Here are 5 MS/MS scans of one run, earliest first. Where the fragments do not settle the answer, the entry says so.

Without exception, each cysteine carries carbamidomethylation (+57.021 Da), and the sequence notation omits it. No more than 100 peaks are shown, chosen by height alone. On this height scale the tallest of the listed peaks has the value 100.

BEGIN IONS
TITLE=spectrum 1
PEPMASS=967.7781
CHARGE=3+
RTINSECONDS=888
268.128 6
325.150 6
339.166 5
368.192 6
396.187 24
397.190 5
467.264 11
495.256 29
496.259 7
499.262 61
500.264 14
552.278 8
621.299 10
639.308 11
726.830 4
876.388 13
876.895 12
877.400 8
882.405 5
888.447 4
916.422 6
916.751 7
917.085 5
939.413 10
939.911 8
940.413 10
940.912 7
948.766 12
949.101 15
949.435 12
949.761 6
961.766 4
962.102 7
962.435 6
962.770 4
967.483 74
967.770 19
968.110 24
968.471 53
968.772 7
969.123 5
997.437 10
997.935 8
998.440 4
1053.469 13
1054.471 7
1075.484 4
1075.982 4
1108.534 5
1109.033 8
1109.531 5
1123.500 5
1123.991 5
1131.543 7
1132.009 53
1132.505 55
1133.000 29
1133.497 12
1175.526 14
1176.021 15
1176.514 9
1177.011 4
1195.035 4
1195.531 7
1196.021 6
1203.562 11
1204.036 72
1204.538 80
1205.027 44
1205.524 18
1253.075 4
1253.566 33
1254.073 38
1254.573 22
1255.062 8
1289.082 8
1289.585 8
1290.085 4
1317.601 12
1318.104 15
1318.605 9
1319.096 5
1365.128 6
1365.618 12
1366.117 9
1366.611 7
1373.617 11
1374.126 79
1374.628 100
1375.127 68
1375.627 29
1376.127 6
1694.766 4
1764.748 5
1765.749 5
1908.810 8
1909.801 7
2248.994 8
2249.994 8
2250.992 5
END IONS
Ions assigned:
268.13  b3+
325.15  b4+
339.17  int PP[Oxidation]GA
368.19  a5+
396.19  b5+
397.19  b5+ 13C
467.26  a6+
495.26  b6+
496.26  b6+ 13C
499.26  y5+
500.26  y5+ 13C
552.28  b7+
621.30  b8-H2O+
639.31  b8+
726.83  y15++
876.39  y18++
876.90  y18++ 13C
877.40  y18++ 13C2
882.41  y9+
916.42  b21-NH3++
948.77  y31+++
949.10  y31+++ 13C
949.44  y31+++ 13C2
949.76  y31+++ 13C3
961.77  p-H2O+++
962.10  p-H2O+++ 13C
962.44  p-H2O+++ 13C2
962.77  p-H2O+++ 13C3
967.77  p+++
968.11  p+++ 13C
997.44  y21++
997.94  y21++ 13C
998.44  y21++ 13C2
1053.47  y11+
1054.47  y11+ 13C
1075.48  y23++
1075.98  y23++ 13C
1123.50  y24-NH3++
1132.01  y24++
1132.51  y24++ 13C
1133.00  y24++ 13C2
1133.50  y24++ 13C3
1175.53  y25++
1176.02  y25++ 13C
1176.51  y25++ 13C2
1177.01  y25++ 13C3
1195.04  y26-H2O++
1195.53  y26-NH3++
1204.04  y26++
1204.54  y26++ 13C
1253.57  y27++
1254.07  y27++ 13C
1254.57  y27++ 13C2
1289.08  y28++
1289.59  y28++ 13C
1290.09  y28++ 13C2
1317.60  y29++
1318.10  y29++ 13C
1318.61  y29++ 13C2
1319.10  y29++ 13C3
1365.13  y30-H2O++
1365.62  y30-NH3++
1366.12  y30-NH3++ 13C
1366.61  y30-NH3++ 13C2
1374.13  y30++
1374.63  y30++ 13C
1375.13  y30++ 13C2
1375.63  y30++ 13C3
Assignment: GPP[Oxidation]GAVGSP[Oxidation]GVNGAP[Oxidation]GEAGRDGNPGNDGPP[Oxidation]GR, probability 0.70

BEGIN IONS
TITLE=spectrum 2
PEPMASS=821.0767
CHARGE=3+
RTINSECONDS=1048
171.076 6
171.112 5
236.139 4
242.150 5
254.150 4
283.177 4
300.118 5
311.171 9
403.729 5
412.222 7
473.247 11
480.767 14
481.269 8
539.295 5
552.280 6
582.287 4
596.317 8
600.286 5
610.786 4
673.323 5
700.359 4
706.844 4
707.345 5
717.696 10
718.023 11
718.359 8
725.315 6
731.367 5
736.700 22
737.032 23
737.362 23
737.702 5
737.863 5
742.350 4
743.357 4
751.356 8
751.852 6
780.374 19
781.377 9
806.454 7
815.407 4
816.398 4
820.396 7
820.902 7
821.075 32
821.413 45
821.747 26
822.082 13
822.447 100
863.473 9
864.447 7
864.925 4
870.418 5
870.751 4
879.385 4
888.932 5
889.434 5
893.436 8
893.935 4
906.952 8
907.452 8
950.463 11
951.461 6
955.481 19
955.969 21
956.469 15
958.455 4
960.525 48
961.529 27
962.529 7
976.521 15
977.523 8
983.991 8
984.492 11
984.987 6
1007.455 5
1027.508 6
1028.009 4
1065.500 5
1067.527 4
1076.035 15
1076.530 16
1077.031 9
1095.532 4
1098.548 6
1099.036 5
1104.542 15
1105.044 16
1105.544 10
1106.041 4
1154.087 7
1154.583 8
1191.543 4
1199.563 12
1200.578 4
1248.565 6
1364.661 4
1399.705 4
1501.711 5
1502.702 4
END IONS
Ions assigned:
171.08  int P[Oxidation]G
171.11  int IG
236.14  b3-H2O+
254.15  b3+
283.18  a4+
311.17  b4+
403.73  y8++
480.77  y10++
481.27  y10++ 13C
539.30  y5+
552.28  b7+
596.32  y6+
700.36  y15++
736.70  y24+++
737.03  y24+++ 13C
737.36  y24+++ 13C2
737.70  y24+++ 13C3
742.35  b17-H2O++
751.36  b17++
751.85  b17++ 13C
806.45  y8+
815.41  p-NH3+++
821.08  p+++
821.41  p+++ 13C
821.75  p+++ 13C2
822.08  p+++ 13C3
863.47  y9+
906.95  y19++
907.45  y19++ 13C
955.48  y20++
960.53  y10+
961.53  y10+ 13C
962.53  y10+ 13C2
983.99  y21++
984.49  y21++ 13C
984.99  y21++ 13C2
1027.51  y22++
1028.01  y22++ 13C
1067.53  y23-NH3++
1076.04  y23++
1076.53  y23++ 13C
1077.03  y23++ 13C2
1095.53  b25++
1104.54  y24++
1105.04  y24++ 13C
1105.54  y24++ 13C2
1106.04  y24++ 13C3
1154.09  y25++
1154.58  y25++ 13C
1364.66  b16+
1399.71  y15+
1501.71  b17+
1502.70  b17+ 13C
Assignment: GPVGPSGPP[Oxidation]GKDGTSGHPGPIGPP[Oxidation]GPR, probability 0.65

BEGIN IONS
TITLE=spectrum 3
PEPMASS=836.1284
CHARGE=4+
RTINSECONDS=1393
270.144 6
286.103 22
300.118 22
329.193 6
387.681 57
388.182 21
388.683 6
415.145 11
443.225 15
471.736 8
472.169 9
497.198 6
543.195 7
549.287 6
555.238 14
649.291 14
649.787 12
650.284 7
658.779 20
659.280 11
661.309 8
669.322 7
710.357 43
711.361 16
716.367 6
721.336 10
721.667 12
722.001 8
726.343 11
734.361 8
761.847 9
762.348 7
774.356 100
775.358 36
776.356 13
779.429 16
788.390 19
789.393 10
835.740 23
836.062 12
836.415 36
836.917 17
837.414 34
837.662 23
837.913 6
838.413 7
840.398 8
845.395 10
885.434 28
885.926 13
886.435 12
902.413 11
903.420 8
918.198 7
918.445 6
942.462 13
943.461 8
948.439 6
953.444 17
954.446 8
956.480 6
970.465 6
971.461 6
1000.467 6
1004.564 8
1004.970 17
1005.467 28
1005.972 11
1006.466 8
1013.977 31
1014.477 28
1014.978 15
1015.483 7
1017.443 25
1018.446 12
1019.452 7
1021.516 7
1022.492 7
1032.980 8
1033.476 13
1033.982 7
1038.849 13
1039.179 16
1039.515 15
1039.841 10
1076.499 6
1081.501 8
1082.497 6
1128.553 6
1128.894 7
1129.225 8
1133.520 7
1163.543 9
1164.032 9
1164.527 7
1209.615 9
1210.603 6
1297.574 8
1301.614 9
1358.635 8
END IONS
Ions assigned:
300.12  int GEP[Oxidation]
329.19  y3+
387.68  y7++
388.18  y7++ 13C
388.68  y7++ 13C2
649.29  y13-H2O++
649.79  y13-H2O++ 13C
650.28  y13-H2O++ 13C2
661.31  y6+
710.36  y7-CH4SO+
711.36  y7-CH4SO+ 13C
774.36  y7+
775.36  y7+ 13C
776.36  y7+ 13C2
838.41  y9-CH4SO+
845.40  y8+
885.43  b20++
902.41  y9+
903.42  y9+ 13C
970.47  b22++
1004.97  b23-H2O++
1005.47  b11+
1006.47  b11+ 13C
1013.98  b23++
1014.48  b23++ 13C
1014.98  b23++ 13C2
1015.48  b23++ 13C3
1076.50  b12+
1081.50  y11-CH4SO+
1082.50  y11-CH4SO+ 13C
1133.52  b13+
1163.54  b26++
1297.57  y13-H2O+
1301.61  b15+
1358.64  b16+
Assignment: GFSGLDGAKGDAGPAGPKGEP[Oxidation]GSP[Oxidation]GENGAP[Oxidation]GQM[Oxidation]GPR, probability 0.65; GFSGLDGAKGDAGPAGPKGEP[Oxidation]GSP[Oxidation]GENGAP[Oxidation]GQMGP[Oxidation]R, probability 0.05
The peaks do not settle the modification site.

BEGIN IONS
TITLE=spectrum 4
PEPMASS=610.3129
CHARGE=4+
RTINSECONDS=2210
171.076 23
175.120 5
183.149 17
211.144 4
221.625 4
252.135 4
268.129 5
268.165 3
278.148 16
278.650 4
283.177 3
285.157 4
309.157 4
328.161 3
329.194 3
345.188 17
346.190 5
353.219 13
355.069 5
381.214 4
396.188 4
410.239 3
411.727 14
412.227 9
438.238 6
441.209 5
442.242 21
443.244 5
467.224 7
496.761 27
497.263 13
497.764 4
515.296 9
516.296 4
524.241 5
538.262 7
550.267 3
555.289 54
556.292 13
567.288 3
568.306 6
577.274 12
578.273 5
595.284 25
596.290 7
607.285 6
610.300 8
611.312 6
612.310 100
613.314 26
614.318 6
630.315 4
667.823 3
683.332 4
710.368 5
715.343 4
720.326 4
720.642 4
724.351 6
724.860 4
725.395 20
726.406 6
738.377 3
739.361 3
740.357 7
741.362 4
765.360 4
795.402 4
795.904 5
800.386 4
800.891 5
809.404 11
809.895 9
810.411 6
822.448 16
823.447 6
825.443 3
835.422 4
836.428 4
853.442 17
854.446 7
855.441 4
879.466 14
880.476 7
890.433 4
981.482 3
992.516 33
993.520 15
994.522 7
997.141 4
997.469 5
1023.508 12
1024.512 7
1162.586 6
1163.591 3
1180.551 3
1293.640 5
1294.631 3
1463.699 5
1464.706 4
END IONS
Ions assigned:
171.08  int P[Oxidation]G
175.12  y1+
183.15  int PI-CO
211.14  int PI
221.63  y4++
252.14  b3+
268.13  int P[Oxidation]GP
268.17  int GPI
278.15  y5++
278.65  y5++ 13C
283.18  int PGK
285.16  int GLN
309.16  b4+
329.19  y3+
381.21  int LP[Oxidation]GP
396.19  b5+
411.73  y8++
412.23  y8++ 13C
438.24  int P[Oxidation]GPIG
441.21  int PGSAGA
442.24  y4+
443.24  y4+ 13C
467.22  b6+
496.76  y10++
497.26  y10++ 13C
497.76  y10++ 13C2
524.24  b7+
538.26  y5-NH3+
555.29  y5+
556.29  y5+ 13C
567.29  a8+
568.31  int PGKDGL
577.27  b8-H2O+
578.27  b8-H2O+ 13C
595.28  b8+
596.29  b8+ 13C
612.31  y6+
613.31  y6+ 13C
614.32  y6+ 13C2
725.40  y7+
800.39  b19-NH3++
800.89  b19-NH3++ 13C
822.45  y8+
823.45  y8+ 13C
879.47  y9+
880.48  y9+ 13C
992.52  y10+
993.52  y10+ 13C
994.52  y10+ 13C2
1162.59  b14+
1163.59  b14+ 13C
Assignment: GPPGSAGAPGKDGLNGLP[Oxidation]GPIGP[Oxidation]P[Oxidation]GPR, probability 0.25; GPPGSAGAPGKDGLNGLP[Oxidation]GPIGP[Oxidation]PGP[Oxidation]R, probability 0.10
The peaks do not settle the modification site.

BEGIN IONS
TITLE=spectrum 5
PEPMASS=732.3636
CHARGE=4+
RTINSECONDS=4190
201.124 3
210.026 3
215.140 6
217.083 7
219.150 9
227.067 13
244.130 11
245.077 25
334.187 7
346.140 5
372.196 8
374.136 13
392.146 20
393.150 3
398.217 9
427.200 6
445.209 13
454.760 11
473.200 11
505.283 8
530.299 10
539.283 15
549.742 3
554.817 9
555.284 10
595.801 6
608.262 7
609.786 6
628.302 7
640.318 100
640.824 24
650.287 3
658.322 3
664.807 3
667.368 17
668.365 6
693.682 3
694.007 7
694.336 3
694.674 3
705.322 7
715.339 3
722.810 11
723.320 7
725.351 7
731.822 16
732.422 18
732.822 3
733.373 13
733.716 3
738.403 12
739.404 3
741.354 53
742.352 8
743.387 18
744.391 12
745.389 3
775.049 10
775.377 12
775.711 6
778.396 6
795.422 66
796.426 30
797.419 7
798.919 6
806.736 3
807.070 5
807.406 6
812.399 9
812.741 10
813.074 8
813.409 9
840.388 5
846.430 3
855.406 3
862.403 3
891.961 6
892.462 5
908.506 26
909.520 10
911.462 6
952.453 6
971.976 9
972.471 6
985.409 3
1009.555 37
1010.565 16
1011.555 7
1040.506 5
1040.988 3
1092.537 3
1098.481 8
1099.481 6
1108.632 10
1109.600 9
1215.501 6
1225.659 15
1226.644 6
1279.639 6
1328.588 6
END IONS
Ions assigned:
217.08  a2+
227.07  b2-H2O+
244.13  int TAA
245.08  b2+
334.19  y5++
374.14  b3-H2O+
392.15  b3+
393.15  b3+ 13C
398.22  y7++
454.76  y8++
473.20  b4-H2O+
505.28  y9++
530.30  y4+
554.82  y10++
667.37  y5+
668.37  y5+ 13C
738.40  y6+
739.40  y6+ 13C
778.40  y7-NH3+
795.42  y7+
796.43  y7+ 13C
797.42  y15++
908.51  y8+
1009.56  y9+
1010.57  y9+ 13C
1108.63  y10+
Assignment: EDFVLTAAHCWGSNINVTLGAHNIQR via the M+3 peak, probability 0.85
Intensity explained: 37%
Bonds covered: 10 of 25
Organism: Homo sapiens
Order not fixed by the main ion series: E1-D2, V4-W11, G12-N16, N23-R26

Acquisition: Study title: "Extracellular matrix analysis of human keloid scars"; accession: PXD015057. This one is from Homo sapiens. Recorded for this sample: material: dermis (de-epithelialized skin); extract: 4 M guanidine hydrochloride (integral ECM fraction). Digestion: trypsin. Run on Q Exactive.